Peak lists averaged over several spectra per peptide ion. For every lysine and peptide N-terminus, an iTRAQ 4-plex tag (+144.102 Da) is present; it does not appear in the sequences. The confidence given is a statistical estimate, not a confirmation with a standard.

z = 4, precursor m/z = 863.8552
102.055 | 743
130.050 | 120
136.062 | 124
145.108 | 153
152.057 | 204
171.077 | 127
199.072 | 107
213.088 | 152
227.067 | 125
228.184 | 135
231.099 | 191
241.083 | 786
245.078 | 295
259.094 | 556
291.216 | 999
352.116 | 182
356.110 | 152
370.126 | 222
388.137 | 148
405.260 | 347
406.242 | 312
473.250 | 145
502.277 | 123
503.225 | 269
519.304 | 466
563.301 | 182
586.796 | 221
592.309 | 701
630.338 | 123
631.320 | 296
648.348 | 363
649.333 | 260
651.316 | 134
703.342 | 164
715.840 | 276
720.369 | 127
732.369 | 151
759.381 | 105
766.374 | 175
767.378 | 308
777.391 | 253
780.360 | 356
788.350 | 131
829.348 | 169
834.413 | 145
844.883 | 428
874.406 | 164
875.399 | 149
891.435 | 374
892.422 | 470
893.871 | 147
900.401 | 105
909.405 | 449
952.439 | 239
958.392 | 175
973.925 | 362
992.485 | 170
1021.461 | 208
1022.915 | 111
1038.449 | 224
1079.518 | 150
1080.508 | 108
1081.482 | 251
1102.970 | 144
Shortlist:
#1 STSAASTSDEIS[Phospho]GS[Phospho]EGPSTESTSTGNQGEDK (long shot)
#2 STSAASTSDEIS[Phospho]GSEGPS[Phospho]TESTSTGNQGEDK (long shot)
#3 STSAASTSDEIS[Phospho]GSEGPSTES[Phospho]TSTGNQGEDK (long shot)
#4 STSAASTSDEISGS[Phospho]EGPS[Phospho]TESTSTGNQGEDK (long shot)
Localization is not certain.
Assignments under the best match: 291.216 y1, 102.055 immonium E, 592.309 y4, 891.435 y7, 406.242 y2, 631.320 b6-H2O, 649.333 b6, 1081.482 b10, 952.439 b9, 992.485 y8, 874.406 y7-NH3, 703.342 y5-NH3, 145.108 cleaved tag, 732.369 b7-H2O, 1079.518 y9, 875.399 y7-NH3 M+1, 473.250 b4-H2O, 834.413 y6, 720.369 y5, 1080.508 y9 M+1

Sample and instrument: Sampled organism(s): Plasmodium falciparum. Fragmentation = HCD.